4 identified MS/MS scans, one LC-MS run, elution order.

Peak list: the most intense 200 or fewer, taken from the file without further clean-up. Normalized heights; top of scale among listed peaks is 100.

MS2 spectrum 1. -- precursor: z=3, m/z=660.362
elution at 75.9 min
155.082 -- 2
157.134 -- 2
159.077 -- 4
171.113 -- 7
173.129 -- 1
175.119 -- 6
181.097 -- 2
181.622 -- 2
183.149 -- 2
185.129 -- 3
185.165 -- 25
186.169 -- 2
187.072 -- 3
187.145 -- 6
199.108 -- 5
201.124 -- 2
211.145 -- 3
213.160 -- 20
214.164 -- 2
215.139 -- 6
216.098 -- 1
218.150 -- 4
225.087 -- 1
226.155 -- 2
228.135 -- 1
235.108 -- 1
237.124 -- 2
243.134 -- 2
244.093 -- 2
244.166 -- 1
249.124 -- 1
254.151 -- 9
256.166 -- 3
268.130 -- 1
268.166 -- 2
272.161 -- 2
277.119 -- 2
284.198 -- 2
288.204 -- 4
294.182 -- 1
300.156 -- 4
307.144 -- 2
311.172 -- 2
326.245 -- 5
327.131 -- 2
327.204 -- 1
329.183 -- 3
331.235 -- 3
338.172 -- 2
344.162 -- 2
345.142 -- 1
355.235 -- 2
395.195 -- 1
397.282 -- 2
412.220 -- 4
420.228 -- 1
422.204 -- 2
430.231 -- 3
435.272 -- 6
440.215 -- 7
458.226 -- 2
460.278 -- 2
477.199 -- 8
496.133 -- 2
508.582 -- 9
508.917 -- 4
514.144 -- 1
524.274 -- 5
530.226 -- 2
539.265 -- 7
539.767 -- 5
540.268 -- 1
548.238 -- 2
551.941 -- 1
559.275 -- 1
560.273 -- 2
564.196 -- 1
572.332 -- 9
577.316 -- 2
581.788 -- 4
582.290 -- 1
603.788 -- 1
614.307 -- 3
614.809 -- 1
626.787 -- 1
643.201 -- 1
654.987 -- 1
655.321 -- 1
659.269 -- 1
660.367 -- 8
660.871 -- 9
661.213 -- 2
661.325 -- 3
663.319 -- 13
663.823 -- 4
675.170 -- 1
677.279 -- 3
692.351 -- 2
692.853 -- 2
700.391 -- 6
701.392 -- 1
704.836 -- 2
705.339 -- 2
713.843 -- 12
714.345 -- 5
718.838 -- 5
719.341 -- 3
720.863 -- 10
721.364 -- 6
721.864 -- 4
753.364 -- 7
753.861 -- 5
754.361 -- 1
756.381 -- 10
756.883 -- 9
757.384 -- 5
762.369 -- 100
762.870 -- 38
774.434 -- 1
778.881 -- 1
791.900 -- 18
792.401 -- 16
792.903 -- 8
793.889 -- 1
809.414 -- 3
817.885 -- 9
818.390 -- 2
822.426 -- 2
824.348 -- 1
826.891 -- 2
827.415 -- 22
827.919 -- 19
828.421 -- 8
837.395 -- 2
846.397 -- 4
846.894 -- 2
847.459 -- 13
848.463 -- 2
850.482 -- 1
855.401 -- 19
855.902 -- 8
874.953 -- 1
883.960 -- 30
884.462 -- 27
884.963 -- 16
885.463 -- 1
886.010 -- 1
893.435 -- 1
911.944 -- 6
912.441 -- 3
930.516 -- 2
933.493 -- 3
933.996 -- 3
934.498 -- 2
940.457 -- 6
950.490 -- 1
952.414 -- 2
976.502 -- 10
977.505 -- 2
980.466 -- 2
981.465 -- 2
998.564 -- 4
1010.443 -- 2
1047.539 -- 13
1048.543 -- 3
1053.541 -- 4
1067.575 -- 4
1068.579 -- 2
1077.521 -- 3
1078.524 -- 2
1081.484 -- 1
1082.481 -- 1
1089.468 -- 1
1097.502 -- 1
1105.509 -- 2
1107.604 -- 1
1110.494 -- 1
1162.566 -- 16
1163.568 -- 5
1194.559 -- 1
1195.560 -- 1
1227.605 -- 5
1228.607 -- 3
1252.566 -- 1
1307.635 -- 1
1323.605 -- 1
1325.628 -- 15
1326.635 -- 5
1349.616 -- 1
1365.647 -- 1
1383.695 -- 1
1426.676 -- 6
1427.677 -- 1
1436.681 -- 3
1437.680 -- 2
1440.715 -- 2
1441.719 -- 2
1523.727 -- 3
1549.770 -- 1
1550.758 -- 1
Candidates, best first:
* IVLAAAGGVC[Carbamidomethyl]HDELLELAK | 99%
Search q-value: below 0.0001
Measured neutral mass: 1978.064 Da
Assignments:
218.150 y2
331.235 y3
460.278 y4
930.516 y8
1067.575 y9
1227.605 y10
614.307 y10 2+
1383.695 y12
692.351 y12 2+
1440.715 y13
720.863 y13 2+
756.381 y14 2+
791.900 y15 2+
827.415 y16 2+
883.960 y17 2+
933.493 y18 2+
213.160 b2
326.245 b3
397.282 b4
201.124 y2-NH3
874.953 y17-H2O 2+
185.165 a2
256.166 internal LAA
284.198 internal VLA
327.204 internal LAAA
355.235 internal VLAA
186.169 a2 isotope
214.164 b2 isotope
614.809 y10 2+ isotope
692.853 y12 2+ isotope
721.364 y13 2+ isotope
721.864 y13 2+ 2nd isotope
756.883 y14 2+ isotope
757.384 y14 2+ 2nd isotope
792.401 y15 2+ isotope
792.903 y15 2+ 2nd isotope
827.919 y16 2+ isotope
828.421 y16 2+ 2nd isotope
884.462 y17 2+ isotope
884.963 y17 2+ 2nd isotope
885.463 y17 2+ 3rd isotope
933.996 y18 2+ isotope
934.498 y18 2+ 2nd isotope
1068.579 y9 isotope
1228.607 y10 isotope
1441.719 y13 isotope
Likely also present: GTLGEPTYDAEFQHFLR (3+, m/z 660.99): b2 159.077, y1 175.119, b3 272.161, y2 288.204, b4 329.183, y3 435.272, b5 458.226, y4 572.332, y5 700.391, y6 847.459, y7 976.502, y8 1047.539, y9 1162.566, y10 1325.628, y11 1426.676, y12 1523.727

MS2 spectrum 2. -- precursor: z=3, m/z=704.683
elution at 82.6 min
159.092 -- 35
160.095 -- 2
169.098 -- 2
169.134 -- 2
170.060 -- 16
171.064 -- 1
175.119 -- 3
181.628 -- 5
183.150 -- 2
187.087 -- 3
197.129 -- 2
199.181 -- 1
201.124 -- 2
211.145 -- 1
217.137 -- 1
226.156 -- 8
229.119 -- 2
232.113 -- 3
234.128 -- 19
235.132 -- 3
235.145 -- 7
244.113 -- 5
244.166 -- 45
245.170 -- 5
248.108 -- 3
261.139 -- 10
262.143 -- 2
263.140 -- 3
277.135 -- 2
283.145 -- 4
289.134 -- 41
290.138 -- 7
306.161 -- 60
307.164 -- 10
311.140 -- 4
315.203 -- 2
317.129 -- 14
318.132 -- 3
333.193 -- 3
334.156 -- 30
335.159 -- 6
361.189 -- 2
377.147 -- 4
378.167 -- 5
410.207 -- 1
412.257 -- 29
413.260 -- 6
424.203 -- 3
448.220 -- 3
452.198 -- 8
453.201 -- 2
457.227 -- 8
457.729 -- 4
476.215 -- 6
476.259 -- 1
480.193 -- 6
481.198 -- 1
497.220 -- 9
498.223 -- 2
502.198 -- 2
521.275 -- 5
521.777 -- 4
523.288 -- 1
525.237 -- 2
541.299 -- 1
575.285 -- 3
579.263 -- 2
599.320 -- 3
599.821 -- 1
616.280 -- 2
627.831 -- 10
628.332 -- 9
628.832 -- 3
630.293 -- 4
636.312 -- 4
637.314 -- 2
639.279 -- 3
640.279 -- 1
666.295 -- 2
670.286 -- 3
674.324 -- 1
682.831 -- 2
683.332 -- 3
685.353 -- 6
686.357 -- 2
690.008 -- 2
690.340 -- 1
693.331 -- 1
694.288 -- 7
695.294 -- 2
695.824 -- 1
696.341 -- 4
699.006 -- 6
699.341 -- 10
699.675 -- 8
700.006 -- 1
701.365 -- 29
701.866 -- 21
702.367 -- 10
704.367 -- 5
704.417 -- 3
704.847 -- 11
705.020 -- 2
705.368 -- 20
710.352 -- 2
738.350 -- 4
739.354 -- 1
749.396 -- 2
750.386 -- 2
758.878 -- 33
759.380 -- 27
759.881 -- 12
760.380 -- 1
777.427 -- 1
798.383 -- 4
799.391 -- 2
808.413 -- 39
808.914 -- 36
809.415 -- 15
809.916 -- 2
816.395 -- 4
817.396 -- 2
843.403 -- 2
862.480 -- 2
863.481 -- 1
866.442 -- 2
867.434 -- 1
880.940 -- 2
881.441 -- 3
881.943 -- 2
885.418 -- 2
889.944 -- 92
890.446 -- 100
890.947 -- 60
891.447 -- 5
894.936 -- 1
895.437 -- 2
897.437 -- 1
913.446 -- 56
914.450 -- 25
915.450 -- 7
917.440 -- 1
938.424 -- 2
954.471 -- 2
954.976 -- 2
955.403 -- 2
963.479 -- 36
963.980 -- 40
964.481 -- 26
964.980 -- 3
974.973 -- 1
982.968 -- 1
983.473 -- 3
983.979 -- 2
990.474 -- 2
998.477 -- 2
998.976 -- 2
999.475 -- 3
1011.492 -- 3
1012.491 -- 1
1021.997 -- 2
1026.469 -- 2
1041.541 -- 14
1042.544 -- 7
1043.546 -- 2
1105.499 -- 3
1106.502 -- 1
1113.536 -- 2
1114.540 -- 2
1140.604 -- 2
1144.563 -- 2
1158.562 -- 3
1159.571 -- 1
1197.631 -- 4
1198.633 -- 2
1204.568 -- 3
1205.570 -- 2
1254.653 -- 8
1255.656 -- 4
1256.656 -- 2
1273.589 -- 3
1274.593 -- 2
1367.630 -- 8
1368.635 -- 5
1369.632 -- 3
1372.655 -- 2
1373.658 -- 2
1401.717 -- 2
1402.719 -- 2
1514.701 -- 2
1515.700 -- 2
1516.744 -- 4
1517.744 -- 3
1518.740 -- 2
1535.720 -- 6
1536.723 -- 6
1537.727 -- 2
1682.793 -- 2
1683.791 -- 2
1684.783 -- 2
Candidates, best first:
* WFYVDFGGVKPMGSEPAPK | 99%
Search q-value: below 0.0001
Measured neutral mass: 2111.027 Da
Assignments:
244.166 y2
315.203 y3
412.257 y4
541.299 y5
685.353 y7
816.395 y8
913.446 y9
457.227 y9 2+
1041.541 y10
521.275 y10 2+
1140.604 y11
1197.631 y12
599.320 y12 2+
1254.653 y13
627.831 y13 2+
1401.717 y14
701.365 y14 2+
1516.744 y15
758.878 y15 2+
808.413 y16 2+
889.944 y17 2+
963.479 y18 2+
334.156 b2
497.220 b3
983.473 b18 2+
226.156 y2-H2O
523.288 y5-H2O
798.383 y8-H2O
895.437 y9-H2O
448.220 y9-H2O 2+
880.940 y17-H2O 2+
954.471 y18-H2O 2+
306.161 a2
699.006 parent-NH3 3+
169.098 internal PA
235.145 internal YV-CO
263.140 internal YV
283.145 internal FY-CO
311.140 internal FY
361.189 internal FGGV
377.147 internal DFGG
378.167 internal YVD
410.207 internal FYV
502.198 internal PMGSE
525.237 internal FYVD
159.092 Imm-W
160.095 Imm-W isotope
245.170 y2 isotope
307.164 a2 isotope
335.159 b2 isotope
413.260 y4 isotope
457.729 y9 2+ isotope
498.223 b3 isotope
521.777 y10 2+ isotope
599.821 y12 2+ isotope
628.332 y13 2+ isotope
628.832 y13 2+ 2nd isotope
686.357 y7 isotope
699.341 parent-NH3 3+ isotope
699.675 parent-NH3 3+ 2nd isotope
700.006 parent-NH3 3+ 3rd isotope
701.866 y14 2+ isotope
702.367 y14 2+ 2nd isotope
759.380 y15 2+ isotope
759.881 y15 2+ 2nd isotope
760.380 y15 2+ 3rd isotope
799.391 y8-H2O isotope
808.914 y16 2+ isotope
809.415 y16 2+ 2nd isotope
809.916 y16 2+ 3rd isotope
817.396 y8 isotope
881.441 y17-H2O 2+ isotope
881.943 y17-H2O 2+ 2nd isotope
890.446 y17 2+ isotope
890.947 y17 2+ 2nd isotope
891.447 y17 2+ 3rd isotope
914.450 y9 isotope
915.450 y9 2nd isotope
954.976 y18-H2O 2+ isotope
963.980 y18 2+ isotope
964.481 y18 2+ 2nd isotope
964.980 y18 2+ 3rd isotope
983.979 b18 2+ isotope
1042.544 y10 isotope
1043.546 y10 2nd isotope
1198.633 y12 isotope
1255.656 y13 isotope
1256.656 y13 2nd isotope
1402.719 y14 isotope
1517.744 y15 isotope
1518.740 y15 2nd isotope

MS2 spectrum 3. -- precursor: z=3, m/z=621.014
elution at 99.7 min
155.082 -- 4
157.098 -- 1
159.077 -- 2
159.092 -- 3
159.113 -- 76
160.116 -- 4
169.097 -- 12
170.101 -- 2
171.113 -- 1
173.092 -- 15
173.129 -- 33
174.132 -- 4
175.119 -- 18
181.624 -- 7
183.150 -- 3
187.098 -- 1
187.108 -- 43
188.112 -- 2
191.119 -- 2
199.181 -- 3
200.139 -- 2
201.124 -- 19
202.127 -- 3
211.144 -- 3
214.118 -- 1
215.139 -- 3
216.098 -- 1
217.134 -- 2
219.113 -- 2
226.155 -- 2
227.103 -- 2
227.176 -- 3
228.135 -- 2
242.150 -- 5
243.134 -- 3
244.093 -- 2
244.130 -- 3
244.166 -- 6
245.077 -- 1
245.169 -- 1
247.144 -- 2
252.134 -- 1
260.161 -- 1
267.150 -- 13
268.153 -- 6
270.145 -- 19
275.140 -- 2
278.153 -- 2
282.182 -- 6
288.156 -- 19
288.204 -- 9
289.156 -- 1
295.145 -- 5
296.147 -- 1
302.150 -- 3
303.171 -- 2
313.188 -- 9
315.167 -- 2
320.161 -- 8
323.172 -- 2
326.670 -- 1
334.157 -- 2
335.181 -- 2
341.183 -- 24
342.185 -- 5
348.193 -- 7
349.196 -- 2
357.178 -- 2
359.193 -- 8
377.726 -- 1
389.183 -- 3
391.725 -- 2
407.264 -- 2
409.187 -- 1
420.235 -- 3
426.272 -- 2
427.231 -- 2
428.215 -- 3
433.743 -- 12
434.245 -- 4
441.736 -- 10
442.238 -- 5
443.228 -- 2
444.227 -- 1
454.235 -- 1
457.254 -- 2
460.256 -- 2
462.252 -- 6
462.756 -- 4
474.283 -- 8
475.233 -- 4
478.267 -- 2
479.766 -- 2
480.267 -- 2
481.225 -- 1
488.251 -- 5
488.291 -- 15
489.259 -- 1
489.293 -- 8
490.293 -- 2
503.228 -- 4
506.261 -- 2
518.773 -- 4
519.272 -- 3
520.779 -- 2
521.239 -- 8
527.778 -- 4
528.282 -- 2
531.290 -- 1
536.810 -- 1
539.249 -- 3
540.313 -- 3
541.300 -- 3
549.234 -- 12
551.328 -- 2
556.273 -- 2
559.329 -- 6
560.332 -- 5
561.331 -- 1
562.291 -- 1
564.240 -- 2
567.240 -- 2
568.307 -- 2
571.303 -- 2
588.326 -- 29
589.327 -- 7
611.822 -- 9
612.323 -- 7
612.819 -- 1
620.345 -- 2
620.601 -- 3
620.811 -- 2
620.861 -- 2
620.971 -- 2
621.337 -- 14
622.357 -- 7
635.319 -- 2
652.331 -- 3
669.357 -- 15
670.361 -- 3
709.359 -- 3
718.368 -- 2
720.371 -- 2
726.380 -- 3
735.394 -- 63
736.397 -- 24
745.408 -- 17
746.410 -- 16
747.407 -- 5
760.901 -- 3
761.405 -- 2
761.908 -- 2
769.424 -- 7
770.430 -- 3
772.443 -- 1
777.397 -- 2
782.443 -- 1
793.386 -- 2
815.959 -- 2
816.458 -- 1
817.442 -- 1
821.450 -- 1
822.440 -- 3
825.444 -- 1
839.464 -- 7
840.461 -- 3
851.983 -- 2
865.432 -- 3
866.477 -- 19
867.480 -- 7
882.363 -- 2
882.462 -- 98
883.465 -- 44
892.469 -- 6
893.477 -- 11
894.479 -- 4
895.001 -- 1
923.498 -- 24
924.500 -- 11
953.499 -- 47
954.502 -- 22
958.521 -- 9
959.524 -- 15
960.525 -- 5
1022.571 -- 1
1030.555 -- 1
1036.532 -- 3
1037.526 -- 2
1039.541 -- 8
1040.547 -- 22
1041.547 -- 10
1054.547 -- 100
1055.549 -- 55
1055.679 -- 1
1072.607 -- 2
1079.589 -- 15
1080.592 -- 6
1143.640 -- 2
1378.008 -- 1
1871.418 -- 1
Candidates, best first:
* IQAINEIGVGPFSQFIK | 90%
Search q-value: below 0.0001
Measured neutral mass: 1860.020 Da
Assignments:
407.264 y3
769.424 y6
866.477 y7
433.743 y7 2+
923.498 y8
462.252 y8 2+
1022.571 y9
1079.589 y10
242.150 b2
313.188 b3
426.272 b4
540.313 b5
669.357 b6
782.443 b7
839.464 b8
303.171 y5-NH3 2+
531.290 y10-H2O 2+
588.326 y11-NH3 2+
652.331 b6-NH3
821.450 b8-H2O
822.440 b8-NH3
434.245 y7 2+ isotope
462.756 y8 2+ isotope
670.361 b6 isotope
770.430 y6 isotope
840.461 b8 isotope
867.480 y7 isotope
924.500 y8 isotope
1080.592 y10 isotope
Likely also present: SVTAFFNWLR (2+, m/z 620.83): y1 175.119, b2 187.108, b3 288.156, y2 288.204, b4 359.193, y3 474.283, b5 506.261, y5 735.394, y6 882.462, y7 953.499, y8 1054.547

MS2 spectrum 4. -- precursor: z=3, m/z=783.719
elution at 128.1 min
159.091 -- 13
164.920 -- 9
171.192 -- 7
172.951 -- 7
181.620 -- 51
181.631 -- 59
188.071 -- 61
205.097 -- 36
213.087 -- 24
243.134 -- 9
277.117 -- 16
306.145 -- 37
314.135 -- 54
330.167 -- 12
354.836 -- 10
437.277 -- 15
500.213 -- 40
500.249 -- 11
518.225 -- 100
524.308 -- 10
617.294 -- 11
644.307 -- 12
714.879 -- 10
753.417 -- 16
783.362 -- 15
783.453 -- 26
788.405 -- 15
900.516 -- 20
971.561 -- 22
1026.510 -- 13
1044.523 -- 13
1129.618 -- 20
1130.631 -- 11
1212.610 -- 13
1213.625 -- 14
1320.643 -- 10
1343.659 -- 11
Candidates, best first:
* ELSLAGTVADSPAMLFEVPDTW | 90%
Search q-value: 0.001
Measured neutral mass: 2348.135 Da
Assignments:
205.097 y1
306.145 y2
518.225 y4
617.294 y5
243.134 b2
330.167 b3
1044.523 b11
1212.610 b13
1343.659 b14
500.213 y4-H2O
753.417 b8-H2O
1026.510 b11-H2O
213.087 internal PD
277.117 internal FE
314.135 internal PDT
159.091 Imm-W

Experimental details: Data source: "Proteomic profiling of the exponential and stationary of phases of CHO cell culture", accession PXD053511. Origin (species): Cricetulus griseus. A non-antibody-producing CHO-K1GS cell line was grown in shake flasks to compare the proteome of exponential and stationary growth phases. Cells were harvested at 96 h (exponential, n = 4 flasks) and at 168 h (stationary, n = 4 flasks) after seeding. Experimental condition: strain: CHO-K1GS (non-antibody producing); material: cell pellet; medium: CD FortiCHO with 4 mM L-glutamine; treatment: cycloheximide before harvest; dose: 100 µg/ml for 5 min; time: 96 h (exponential phase). Peptides were generated by digestion with trypsin. Mass spectrometer Orbitrap Eclipse, fragmentation HCD.